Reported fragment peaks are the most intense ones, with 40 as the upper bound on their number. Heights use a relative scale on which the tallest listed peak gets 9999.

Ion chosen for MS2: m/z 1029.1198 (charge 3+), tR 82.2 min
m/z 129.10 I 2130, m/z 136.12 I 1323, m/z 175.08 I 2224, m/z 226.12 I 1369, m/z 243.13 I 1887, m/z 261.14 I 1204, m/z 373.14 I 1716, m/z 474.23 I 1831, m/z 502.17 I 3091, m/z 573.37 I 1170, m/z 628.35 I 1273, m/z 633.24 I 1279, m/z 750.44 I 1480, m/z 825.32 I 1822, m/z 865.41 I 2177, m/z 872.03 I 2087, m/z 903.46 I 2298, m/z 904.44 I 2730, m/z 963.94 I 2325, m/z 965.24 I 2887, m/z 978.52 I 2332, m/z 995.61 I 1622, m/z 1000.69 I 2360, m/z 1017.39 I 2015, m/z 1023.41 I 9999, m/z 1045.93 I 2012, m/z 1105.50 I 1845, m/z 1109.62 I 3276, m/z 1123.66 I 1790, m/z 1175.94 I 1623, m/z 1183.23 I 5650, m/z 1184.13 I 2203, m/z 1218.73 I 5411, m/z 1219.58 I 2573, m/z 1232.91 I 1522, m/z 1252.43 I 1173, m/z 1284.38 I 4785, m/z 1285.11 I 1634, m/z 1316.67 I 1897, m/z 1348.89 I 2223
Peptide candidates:
  QNFEMAFSSAETHADCPQLLDTEDMVR (99%)
Chemical formula: C129H197N35O47S3
Theoretical neutral mass: 3084.3263 Da
Mass error: +3.6 ppm
Matched intensity: 59%
Ions assigned:
175.08: y1
750.44: y6
865.41: y7
978.52: y8
1316.67: y11
872.03: y15++
1109.62: y20++
1183.23: y21++
1218.73: y22++
1284.38: y23++
1348.89: y24++
243.13: b2
226.12: b2-NH3
373.14: b3-NH3
502.17: b4-NH3
633.24: b5-NH3
825.32: b15-NH3++ or b15-H2O++
1045.93: b19-NH3++ or b19-H2O++
1023.41: precursor-H2O+++

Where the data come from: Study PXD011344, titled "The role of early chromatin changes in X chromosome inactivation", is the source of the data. Origin (species): Mus musculus. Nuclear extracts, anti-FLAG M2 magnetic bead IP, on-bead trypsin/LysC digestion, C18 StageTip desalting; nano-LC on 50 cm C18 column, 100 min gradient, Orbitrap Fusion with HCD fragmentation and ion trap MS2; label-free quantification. The sample: strain: TX1072 female embryonic stem cell line or derived clone; material: embryonic stem cell nuclear extract; extract: anti-FLAG immunoprecipitation, on-bead digest. The proteins were cleaved with trypsin. Measured on Orbitrap Fusion (HCD). Fragment masses are of low resolution, good to about 0.5 m/z.